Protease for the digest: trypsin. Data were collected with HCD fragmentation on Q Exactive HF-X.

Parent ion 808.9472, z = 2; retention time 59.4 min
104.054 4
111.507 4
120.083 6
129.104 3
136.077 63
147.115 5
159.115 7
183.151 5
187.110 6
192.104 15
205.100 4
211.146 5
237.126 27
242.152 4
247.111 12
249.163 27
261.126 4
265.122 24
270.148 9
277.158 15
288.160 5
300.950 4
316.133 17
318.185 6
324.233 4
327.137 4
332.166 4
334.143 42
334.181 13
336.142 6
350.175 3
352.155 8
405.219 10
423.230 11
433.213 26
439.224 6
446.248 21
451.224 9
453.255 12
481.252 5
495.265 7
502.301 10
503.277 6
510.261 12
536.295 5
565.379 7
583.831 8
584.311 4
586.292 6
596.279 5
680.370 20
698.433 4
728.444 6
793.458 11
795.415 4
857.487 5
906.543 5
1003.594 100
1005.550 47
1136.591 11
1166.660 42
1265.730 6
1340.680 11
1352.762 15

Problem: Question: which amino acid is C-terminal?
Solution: K, that is, lysine.

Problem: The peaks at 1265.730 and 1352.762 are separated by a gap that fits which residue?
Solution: Gap 87.032: serine (S), residue mass 87.032.

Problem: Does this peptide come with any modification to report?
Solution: No, none.

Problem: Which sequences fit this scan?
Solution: YTSVYPLLGLAYEK
Certainty: 0.90

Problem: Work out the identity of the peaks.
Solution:
y1: 147.115
y3: 439.224
y4: 510.261
y6: 680.370
y7: 793.458
y8: 906.543
y9: 1003.594
y9^2+: 502.301
y10: 1166.660
y10^2+: 583.831
y11: 1265.730
y12: 1352.762
b2: 265.122
b3: 352.155
b4: 451.224
y1-H2O: 129.104
b2-H2O: 247.111
b3-H2O: 334.143
b4-H2O: 433.213
b5-H2O: 596.279
a2: 237.126
a4: 423.230
internal SV-CO: 159.115
internal PL-CO: 183.151
internal SV: 187.110
internal PL: 211.146
internal GLA: 242.152
internal YP: 261.126
internal TSV-H2O: 270.148
internal TSV: 288.160
internal PLL: 324.233
internal SVY-H2O: 332.166
internal SVY: 350.175
internal GLAY: 405.219
internal PLLGLA: 565.379
immonium Y: 136.077
Probably co-isolated: YLGFMPLNSVSNFK/2 at m/z 808.92, with b2 277.158, b3 334.181, b4 481.252, y4 495.265, y9 1005.550, y10 1136.591, y12 1340.680